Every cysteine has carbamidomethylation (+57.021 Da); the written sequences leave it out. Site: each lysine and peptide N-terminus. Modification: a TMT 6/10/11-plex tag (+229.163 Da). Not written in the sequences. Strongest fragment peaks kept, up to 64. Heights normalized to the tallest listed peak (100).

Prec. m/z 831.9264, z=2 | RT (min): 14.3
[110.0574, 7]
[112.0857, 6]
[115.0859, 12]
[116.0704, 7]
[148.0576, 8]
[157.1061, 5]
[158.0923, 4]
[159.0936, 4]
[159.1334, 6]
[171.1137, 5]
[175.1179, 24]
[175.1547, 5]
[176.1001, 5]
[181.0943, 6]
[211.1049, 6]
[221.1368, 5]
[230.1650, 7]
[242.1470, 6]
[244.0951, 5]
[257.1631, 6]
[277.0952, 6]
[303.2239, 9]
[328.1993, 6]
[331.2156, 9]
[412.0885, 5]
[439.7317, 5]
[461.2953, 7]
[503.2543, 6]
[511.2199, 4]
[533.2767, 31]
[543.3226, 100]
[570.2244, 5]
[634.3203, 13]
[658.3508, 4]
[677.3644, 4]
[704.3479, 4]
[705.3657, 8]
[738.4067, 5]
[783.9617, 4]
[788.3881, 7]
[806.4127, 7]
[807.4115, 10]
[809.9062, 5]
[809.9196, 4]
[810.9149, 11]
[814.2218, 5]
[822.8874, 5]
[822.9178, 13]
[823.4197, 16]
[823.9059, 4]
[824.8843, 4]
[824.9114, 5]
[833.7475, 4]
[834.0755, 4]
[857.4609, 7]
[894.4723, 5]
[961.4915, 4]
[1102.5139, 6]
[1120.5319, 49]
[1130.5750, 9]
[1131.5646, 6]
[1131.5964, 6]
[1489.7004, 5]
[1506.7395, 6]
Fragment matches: 175.12 [y1 +R] | 543.32 [y5] | 658.35 [y6 +D] | 857.46 [y8 +AQ] | 1130.58 [y11 +TAT] | 331.22 [b1 +T] | 533.28 [b3 +SD] | 634.32 [b4 +T] | 705.37 [b5 +A] | 806.41 [b6 +T] | 1120.53 [b9 +AQD] | 158.09 [y1-17] | 257.16 [y2-17] | 328.20 [y3-17] | 788.39 [b6-18] | 1102.51 [b9-18] | 303.22 [a1] | 677.36 [a5] | 822.92 [parent-18^2] | 823.42 [parent-17^2] | 171.11 [internal AV] | 112.09 [imm(R-17)]
Putative IDs: {"TSDTATAQDPTAVR": 0.99}
Modifications: only the fixed ones | Chemical formula: C65[13C]4H116N19[15N]O27 | Theoretical neutral mass: 1661.8423 Da | Precursor error: -2.5 ppm | Bonds covered: 8 of 13 | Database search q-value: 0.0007 | Stretches of unproven order: S2-D3, A7-Q8, P10-V13

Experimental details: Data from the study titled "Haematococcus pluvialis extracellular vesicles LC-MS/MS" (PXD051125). Experimental condition: organism: Haematococcus pluvialis; material: extracellular vesicles from culture medium; treatment: high light (350 µmol/m2/s) and sodium acetate (45 mM) stress; extract: exosome protein extraction kit, tryptic peptides; method: TMT labelling, HPLC fractionation, LC-MS/MS. The peptides result from digestion with trypsin.